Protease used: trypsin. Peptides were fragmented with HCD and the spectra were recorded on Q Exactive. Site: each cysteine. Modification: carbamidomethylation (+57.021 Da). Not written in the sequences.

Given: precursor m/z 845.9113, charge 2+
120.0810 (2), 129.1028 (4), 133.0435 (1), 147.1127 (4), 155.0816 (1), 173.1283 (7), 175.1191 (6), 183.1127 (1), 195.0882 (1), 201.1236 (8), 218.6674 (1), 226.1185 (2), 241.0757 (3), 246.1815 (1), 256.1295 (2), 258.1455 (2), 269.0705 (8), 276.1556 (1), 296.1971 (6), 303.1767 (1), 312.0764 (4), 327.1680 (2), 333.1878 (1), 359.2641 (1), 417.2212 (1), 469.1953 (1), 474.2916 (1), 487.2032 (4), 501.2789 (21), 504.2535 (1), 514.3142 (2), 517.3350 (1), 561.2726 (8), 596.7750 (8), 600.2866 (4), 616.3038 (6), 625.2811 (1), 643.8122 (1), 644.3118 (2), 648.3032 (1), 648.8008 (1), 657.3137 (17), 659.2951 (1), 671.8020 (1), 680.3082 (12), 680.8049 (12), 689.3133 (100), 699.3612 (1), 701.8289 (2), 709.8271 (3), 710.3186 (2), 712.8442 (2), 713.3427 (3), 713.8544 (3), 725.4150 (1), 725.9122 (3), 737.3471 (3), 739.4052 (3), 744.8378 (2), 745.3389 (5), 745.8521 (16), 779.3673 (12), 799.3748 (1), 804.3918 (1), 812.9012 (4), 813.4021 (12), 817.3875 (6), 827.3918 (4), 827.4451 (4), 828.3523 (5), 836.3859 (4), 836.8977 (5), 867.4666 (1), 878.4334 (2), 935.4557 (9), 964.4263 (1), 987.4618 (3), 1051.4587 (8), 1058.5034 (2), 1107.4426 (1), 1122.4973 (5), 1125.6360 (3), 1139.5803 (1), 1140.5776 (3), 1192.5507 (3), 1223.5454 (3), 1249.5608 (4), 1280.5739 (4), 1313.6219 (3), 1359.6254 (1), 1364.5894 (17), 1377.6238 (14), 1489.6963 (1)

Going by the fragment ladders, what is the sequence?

Precursor (2+) at m/z 845.9113: neutral mass 1689.808 Da.

y ions read from the C-terminal end; the starting point is water plus a proton (19.018):
y1 175.1191: +156.1013 = R
y2 303.1767: +128.0576 = Q
y3 417.2212: +114.0445 = N
y4 504.2535: +87.0323 = S
y5 561.2726: +57.0191 = G
y7 817.3875: +256.1149 = a gap consistent with Q + Q
y8 964.4263: +147.0388 = M(+15.99)
y9 1051.4587: +87.0324 = S
y10 1122.4973: +71.0386 = A
y11 1223.5454: +101.0481 = T
y12 1280.5739: +57.0285 = G
y13 1377.6238: +97.0499 = P
The last y ion falls 313.19 short of MH+, which corresponds to an unresolved gap

Combined: <313.19>PGTASM[Oxidation]<256.1149>GSNQR. These steps give only the mass of each gap.

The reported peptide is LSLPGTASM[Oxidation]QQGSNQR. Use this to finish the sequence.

- LSL: calculated 313.200, observed 313.19
- QQ: calculated 256.117, observed 256.1149
Calculated mass 1689.810 Da; observed 1689.808 Da.

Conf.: very high
Fragment annotation:
internal PG 155.0816
a2 173.1283
y1 175.1191
b2-H2O 183.1127
b2 201.1236
internal PGT 256.1295
b3-H2O 296.1971
y2 303.1767
internal PGTA 327.1680
y3 417.2212
y4 504.2535
y5 561.2726
y13-CH4SO^2 657.3137
y13-H2O^2 680.3082
y13-NH3^2 680.8049
y13^2 689.3133
y14-CH4SO^2 713.8544
y14-NH3^2 737.3471
y14^2 745.8521
y7-H2O 799.3748
y7 817.3875
y8 964.4263
y9-CH4SO 987.4618
y9 1051.4587
y10-CH4SO 1058.5034
y10 1122.4973
y11 1223.5454
y12 1280.5739
y13-CH4SO 1313.6219
y13 1377.6238